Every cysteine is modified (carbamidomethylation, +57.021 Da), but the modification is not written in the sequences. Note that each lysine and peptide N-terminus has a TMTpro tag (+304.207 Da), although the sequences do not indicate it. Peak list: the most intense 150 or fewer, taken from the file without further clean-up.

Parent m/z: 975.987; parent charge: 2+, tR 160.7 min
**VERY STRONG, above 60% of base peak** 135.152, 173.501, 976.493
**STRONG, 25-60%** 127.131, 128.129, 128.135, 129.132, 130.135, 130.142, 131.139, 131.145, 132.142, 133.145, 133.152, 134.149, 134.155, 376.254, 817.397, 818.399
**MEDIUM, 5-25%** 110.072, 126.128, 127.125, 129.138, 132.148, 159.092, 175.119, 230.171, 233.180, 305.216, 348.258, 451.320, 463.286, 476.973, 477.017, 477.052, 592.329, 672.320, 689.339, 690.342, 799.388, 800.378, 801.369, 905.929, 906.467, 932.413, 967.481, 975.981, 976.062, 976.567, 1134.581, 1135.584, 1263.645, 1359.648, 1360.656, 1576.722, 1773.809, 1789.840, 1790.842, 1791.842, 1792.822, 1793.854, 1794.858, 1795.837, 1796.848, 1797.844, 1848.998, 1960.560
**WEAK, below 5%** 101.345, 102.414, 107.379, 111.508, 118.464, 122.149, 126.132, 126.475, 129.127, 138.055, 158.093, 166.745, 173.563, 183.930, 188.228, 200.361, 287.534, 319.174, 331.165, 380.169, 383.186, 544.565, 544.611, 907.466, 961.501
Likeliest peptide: ASEWQLDQPSWSGR
Confidence in the match: confident
Calculated mass: 1949.9556 Da | Matched intensity: 66% | Bonds covered: 8 of 13 | Measured neutral mass: 1949.959 Da
Identified fragments:
tag reporter 135.152
tag reporter 133.152
tag reporter 133.145
y7+ 817.397
tag reporter 130.142
tag reporter 131.145
tag reporter 128.135
tag reporter 131.139
tag reporter 128.129
tag reporter 134.149
tag reporter 130.135
tag reporter 129.132
tag reporter 132.142
tag reporter 134.155
tag reporter 127.131
y7+ isotope 818.399
b1+ 376.254
tag reporter 126.128
tag reporter 129.138
tag reporter 127.125
tag reporter 132.148
b7+ isotope 1135.584
y6+ 689.339
b5+ 906.467
y7-NH3+ 800.378
b7+ 1134.581
cleaved tag 305.216
a1+ 348.258
y7-H2O+ 799.388
b3+ 592.329
parent-NH3++ 967.481
immonium W 159.092
y1+ 175.119
y11+ 1359.648
y11+ isotope 1360.656
y6+ isotope 690.342
b2+ 463.286
b5+ isotope 907.466
y3+ 319.174
tag reporter 129.127
y1-NH3+ 158.093
tag reporter 126.132

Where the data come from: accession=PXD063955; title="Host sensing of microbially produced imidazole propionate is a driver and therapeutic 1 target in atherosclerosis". The sample derives from Mus musculus. Enzymatic digestion was performed using trypsin. The fragmentation method was HCD, and the measurements were made on Orbitrap Fusion.